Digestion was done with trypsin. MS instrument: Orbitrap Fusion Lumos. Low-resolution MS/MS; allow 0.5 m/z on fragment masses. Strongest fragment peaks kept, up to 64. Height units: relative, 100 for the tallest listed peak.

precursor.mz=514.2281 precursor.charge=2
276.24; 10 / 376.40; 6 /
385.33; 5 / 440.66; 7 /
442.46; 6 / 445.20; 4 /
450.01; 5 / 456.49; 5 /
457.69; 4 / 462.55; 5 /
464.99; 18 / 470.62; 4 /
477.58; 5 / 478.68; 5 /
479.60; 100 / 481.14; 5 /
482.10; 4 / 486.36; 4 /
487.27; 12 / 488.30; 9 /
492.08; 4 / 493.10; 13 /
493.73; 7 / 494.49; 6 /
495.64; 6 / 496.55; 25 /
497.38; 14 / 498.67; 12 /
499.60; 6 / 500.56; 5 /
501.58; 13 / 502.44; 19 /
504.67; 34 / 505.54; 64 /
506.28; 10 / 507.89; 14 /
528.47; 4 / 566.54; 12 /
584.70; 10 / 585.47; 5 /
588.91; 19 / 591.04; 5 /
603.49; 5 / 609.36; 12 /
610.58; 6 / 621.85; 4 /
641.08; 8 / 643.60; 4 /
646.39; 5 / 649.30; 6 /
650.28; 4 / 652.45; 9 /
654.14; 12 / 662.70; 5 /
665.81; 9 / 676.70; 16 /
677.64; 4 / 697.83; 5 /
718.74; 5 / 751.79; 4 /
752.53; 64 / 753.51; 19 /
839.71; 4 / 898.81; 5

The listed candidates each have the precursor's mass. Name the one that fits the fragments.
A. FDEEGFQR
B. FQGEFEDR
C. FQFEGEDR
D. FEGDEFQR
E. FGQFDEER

Answer: B

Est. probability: 85%
Identified fragments: b2 276.24, b4-NH3 445.20, precursor-H2O++ 505.54, y4 566.54, b5 609.36, y6 752.53, y6 isotope 753.51